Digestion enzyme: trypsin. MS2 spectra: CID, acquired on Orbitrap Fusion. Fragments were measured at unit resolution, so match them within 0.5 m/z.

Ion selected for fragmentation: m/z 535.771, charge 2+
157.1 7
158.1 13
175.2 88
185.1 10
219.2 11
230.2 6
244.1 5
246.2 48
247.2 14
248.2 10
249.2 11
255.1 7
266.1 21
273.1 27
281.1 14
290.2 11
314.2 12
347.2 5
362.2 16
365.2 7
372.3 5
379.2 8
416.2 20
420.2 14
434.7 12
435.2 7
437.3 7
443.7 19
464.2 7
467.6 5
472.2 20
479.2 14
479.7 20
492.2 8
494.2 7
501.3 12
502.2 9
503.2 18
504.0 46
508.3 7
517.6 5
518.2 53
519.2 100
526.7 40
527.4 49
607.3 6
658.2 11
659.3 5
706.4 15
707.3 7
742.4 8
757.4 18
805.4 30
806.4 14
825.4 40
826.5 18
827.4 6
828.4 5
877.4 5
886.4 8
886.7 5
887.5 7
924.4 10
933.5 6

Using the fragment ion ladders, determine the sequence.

At charge 2+, a precursor m/z of 535.771 gives a neutral mass of 1069.527 Da.

y series, C-terminal end first, starting from the mass of water plus a proton (19.018):
y1 175.2: +156.2 = R
y2 246.2: +71.0 = A
y4 508.3: +262.1 = possibly D + F, or D + M(+15.99), or M + M, or V + Y (order not shown)
y5 607.3: +99.0 = V
y6 706.4: +99.1 = V
y7 805.4: +99.0 = V
y8 933.5: +128.1 = K/Q
Gap from the last y ion to MH+: 137.0 = H

b series read N-terminus first; origin at a proton (1.007):
b2 266.1: +265.1 = possibly H + K/Q (order not shown)
b3 365.2: +99.1 = V
b4 464.2: +99.0 = V
b ion 825.4: +361.2 = a gap (residues unknown)
MH+ less water exceeds the last b ion by 227.1, corresponding to possibly A + R, or K/Q + V, or L/I + N (order not shown)

Partial sequence: H(K/Q)VVV(262.1 Da)AR.

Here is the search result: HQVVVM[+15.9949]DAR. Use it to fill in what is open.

The gap of 262.1 is M[+15.9949]D, calculated 262.062.
Whole peptide: calculated 1069.534 Da, measured 1069.527.

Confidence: confident, 99%
Marked peaks:
175.2  y1
246.2  y2
508.3  y4
607.3  y5
706.4  y6
805.4  y7
933.5  y8
266.1  b2
365.2  b3
464.2  b4
825.4  b7
157.1  y1-H2O
158.1  y1-NH3
249.2  b2-NH3
347.2  b3-H2O
526.7  parent-H2O 2+
707.3  y6 M+1
806.4  y7 M+1
826.5  b7 M+1